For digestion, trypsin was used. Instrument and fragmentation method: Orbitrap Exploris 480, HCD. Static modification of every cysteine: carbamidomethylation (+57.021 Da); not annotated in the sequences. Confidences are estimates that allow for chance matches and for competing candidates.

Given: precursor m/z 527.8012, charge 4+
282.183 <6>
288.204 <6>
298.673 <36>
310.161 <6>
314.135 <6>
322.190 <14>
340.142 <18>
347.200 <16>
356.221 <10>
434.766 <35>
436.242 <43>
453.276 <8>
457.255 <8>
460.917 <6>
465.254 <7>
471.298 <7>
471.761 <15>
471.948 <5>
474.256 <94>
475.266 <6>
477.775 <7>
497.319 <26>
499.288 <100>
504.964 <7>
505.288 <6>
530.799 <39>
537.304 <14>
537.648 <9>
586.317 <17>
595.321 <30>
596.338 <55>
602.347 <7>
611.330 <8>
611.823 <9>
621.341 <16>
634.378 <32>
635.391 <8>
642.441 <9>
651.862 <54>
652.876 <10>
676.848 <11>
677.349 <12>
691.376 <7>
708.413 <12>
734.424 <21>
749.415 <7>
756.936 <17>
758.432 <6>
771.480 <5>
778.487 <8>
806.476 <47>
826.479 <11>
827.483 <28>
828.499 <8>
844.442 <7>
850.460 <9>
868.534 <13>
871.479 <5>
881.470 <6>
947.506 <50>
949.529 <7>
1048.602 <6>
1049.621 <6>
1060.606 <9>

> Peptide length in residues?
The peptide is 19 residues long.

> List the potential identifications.
* KLEGAPPLLELPTDHPRPK (prob. 0.99)

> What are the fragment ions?
497.319: y4 | 634.378: y5 +H | 850.460: y7 +TD | 947.506: y8 +P | 474.256: y8++ | 530.799: y9++ +L | 595.321: y10++ +E | 651.862: y11++ +L | 756.936: y13++ +PL | 537.304: y14+++ +P | 499.288: b5 | 596.338: b6 +P | 298.673: b6++ | 347.200: b7++ +P | 806.476: b8 +L | 1048.602: b10 +LE | 465.254: y8-H2O++ | 586.317: y10-H2O++ | 778.487: a8 | 314.135: internal PTD | 356.221: internal LLE

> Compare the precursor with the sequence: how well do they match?
The error is -1.6 ppm relative to the theoretical m/z of 527.8020.

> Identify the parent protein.
Amino acid adenylation domain-containing protein (HNV28_07850, A0A7Y4MQB4), residues 268 to 286; number of other genes with the same peptide: 1.

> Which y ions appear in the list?
y4, y5, y7, y8, y9, y10, y11, y13 and y14.